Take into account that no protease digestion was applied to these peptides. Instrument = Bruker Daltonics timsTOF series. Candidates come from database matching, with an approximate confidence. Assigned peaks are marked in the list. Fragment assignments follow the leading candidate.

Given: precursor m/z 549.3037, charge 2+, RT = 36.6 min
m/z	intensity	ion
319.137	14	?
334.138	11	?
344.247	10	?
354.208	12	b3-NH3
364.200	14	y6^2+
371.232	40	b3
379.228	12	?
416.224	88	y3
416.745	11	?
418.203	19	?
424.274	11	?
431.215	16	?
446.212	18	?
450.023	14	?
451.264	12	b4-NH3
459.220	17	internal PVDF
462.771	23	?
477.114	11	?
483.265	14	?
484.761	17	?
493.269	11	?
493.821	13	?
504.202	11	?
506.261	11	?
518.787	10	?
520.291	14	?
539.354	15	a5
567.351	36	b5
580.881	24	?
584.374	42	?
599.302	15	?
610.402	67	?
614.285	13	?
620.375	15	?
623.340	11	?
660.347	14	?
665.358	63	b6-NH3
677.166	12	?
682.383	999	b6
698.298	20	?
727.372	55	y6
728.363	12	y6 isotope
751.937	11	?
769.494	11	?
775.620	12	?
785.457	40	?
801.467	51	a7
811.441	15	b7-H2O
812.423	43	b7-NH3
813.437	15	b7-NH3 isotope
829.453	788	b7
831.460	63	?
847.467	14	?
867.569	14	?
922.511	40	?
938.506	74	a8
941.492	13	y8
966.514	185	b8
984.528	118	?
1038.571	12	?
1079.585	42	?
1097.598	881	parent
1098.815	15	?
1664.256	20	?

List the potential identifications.
#1 RTLPVDFHI	99%

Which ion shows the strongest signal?
m/z 682.383 is identified as b6, representing the first 6 residues (RTLPVD), charge 1+.

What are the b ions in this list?
b3, b5, b6, b7 and b8.

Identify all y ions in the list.
y3, y6 and y8.